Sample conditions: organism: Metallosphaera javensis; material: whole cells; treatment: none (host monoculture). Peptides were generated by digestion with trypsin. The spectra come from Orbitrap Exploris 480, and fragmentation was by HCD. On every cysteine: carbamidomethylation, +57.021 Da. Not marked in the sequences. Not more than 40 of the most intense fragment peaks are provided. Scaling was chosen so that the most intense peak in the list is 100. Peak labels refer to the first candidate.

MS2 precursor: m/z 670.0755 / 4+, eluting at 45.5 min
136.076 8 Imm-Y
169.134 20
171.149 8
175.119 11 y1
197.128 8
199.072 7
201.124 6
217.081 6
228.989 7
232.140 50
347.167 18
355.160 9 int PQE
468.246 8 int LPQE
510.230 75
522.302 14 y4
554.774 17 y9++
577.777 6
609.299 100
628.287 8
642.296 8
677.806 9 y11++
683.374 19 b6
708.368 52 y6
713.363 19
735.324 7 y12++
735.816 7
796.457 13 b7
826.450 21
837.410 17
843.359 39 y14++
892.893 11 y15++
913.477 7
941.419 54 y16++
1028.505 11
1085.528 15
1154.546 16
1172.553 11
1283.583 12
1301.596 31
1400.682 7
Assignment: SKLPQEIPVSEDMDERDADIAYR
Conf.: 90%
Chemical formula: C113H181N31O42S
Precursor mass error: +1.0 ppm
Matched intensity: 35%
Observed mass: 2676.273 Da